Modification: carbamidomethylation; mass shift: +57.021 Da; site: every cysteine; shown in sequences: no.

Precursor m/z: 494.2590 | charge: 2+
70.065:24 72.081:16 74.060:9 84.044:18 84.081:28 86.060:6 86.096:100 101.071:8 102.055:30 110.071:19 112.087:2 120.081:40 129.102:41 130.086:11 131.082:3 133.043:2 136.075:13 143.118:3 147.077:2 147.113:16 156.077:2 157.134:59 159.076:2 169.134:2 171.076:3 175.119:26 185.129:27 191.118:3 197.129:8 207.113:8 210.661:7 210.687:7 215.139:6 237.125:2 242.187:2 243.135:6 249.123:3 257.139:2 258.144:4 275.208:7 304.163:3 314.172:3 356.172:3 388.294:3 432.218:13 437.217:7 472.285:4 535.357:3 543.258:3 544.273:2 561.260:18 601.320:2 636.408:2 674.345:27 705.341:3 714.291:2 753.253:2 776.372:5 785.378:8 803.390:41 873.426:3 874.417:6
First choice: ALELEQER [0.99]
Modified residues: none
Elemental formula: C41H70N12O16
Monoisotopic mass: 986.5033 Da
Precursor mass error: +0.2 ppm
Explained intensity: 54%
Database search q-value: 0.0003
Source protein: Moesin (MSN, P26038)
Position in protein: 372-379
Species: Homo sapiens
Observed mass: 986.503 Da
Residues whose order the peaks leave open: A1-L2
Identified fragments: 84.044 -> imm E-H2O | 86.096 -> imm L/I | 101.071 -> imm Q | 102.055 -> imm E | 112.087 -> imm R-NH3 | 157.134 -> a2 | 175.119 -> y1 | 185.129 -> b2 | 215.139 -> internal LE-CO | 243.135 -> internal LE | 304.163 -> y2 | 314.172 -> b3 | 432.218 -> y3 | 543.258 -> y4-H2O | 561.260 -> y4 | 674.345 -> y5 | 785.378 -> y6-H2O | 803.390 -> y6

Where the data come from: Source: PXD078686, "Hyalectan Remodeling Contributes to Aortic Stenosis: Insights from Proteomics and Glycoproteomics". Sample source (organism): Homo sapiens. Sample conditions: material: aortic valve leaflet; extract: 4 M guanidine hydrochloride extract (core matrisome), deglycosylated. The peptides result from digestion with trypsin. For these measurements the instrument was Q Exactive HF and fragmentation was done by HCD.